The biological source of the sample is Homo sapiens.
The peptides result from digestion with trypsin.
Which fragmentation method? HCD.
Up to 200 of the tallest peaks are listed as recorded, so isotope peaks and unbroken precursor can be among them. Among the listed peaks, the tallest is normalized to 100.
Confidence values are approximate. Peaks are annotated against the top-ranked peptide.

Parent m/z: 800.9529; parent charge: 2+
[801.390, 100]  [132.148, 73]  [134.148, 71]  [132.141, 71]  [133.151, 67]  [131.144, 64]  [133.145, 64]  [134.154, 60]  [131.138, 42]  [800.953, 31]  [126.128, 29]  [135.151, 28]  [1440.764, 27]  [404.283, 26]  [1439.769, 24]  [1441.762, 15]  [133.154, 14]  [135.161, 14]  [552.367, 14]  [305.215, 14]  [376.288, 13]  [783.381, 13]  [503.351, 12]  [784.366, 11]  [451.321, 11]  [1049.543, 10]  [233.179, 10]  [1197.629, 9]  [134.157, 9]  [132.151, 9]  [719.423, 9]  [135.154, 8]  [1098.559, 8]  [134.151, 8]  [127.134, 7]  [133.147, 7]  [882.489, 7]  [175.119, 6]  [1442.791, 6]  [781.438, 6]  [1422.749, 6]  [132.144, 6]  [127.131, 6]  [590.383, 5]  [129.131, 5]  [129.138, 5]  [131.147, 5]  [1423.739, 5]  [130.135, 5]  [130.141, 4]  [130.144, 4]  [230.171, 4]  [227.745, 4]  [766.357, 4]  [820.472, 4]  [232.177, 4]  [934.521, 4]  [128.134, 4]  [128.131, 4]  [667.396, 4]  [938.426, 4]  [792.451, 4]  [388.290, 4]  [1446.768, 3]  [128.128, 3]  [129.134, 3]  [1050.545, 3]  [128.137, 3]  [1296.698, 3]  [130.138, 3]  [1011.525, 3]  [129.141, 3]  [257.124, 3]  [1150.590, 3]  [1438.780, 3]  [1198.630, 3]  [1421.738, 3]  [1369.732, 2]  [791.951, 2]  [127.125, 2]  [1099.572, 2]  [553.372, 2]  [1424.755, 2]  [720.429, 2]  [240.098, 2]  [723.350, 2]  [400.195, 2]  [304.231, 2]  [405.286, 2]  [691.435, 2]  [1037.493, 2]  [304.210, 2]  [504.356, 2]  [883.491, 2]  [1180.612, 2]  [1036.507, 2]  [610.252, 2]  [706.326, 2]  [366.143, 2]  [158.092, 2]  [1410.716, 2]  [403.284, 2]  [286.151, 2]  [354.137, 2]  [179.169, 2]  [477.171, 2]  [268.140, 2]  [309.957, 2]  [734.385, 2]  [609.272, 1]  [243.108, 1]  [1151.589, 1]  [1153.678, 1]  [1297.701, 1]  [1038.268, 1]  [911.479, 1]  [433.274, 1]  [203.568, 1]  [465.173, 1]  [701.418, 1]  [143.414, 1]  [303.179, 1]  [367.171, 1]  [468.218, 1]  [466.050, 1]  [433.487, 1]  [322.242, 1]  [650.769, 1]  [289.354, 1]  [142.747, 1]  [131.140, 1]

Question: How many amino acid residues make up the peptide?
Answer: Length: 9 residues.

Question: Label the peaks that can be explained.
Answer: 451.321 y1 +K[TMTpro], 552.367 y2 +T, 667.396 y3 +D, 781.438 y4 +N, 882.489 y5 +T, 1011.525 y6 +E, 1098.559 y7 +S, 1197.629 y8 +V, 404.283 b1 +[TMTpro]-V, 503.351 b2 +V, 590.383 b3 +S, 719.423 b4 +E, 820.472 b5 +T, 934.521 b6 +N, 1049.543 b7 +D, 1150.590 b8 +T, 1180.612 y8-NH3, 701.418 b4-H2O, 376.288 a1, 691.435 a4, 791.951 parent-H2O++, 800.953 parent++, 305.215 cleaved tag, 126.128 reporter ion, 127.125 reporter ion, 127.131 reporter ion, 127.134 reporter ion, 128.128 reporter ion, 128.131 reporter ion, 128.134 reporter ion, 128.137 reporter ion, 129.131 reporter ion, 129.134 reporter ion, 129.138 reporter ion, 129.141 reporter ion, 130.135 reporter ion, 130.138 reporter ion, 130.141 reporter ion, 130.144 reporter ion, 131.138 reporter ion, 131.140 reporter ion, 131.144 reporter ion, 131.147 reporter ion, 132.141 reporter ion, 132.144 reporter ion, 132.148 reporter ion, 132.151 reporter ion, 133.145 reporter ion, 133.147 reporter ion, 133.151 reporter ion, 133.154 reporter ion, 134.148 reporter ion, 134.151 reporter ion, 134.154 reporter ion, 134.157 reporter ion, 135.151 reporter ion, 135.154 reporter ion, 135.161 reporter ion, 405.286 b1 isotope, 504.356 b2 isotope, 553.372 y2 isotope, 720.429 b4 isotope, 792.451 parent-H2O++ isotope, 883.491 y5 isotope, 1050.545 b7 isotope, 1099.572 y7 isotope, 1151.589 b8 isotope, 1198.630 y8 isotope

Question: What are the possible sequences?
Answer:
1. [TMTpro]-VVSETNDTK[TMTpro] (99%)

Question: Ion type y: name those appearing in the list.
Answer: y1, y2, y3, y4, y5, y6, y7 and y8.

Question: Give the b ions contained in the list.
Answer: b1, b2, b3, b4, b5, b6, b7 and b8.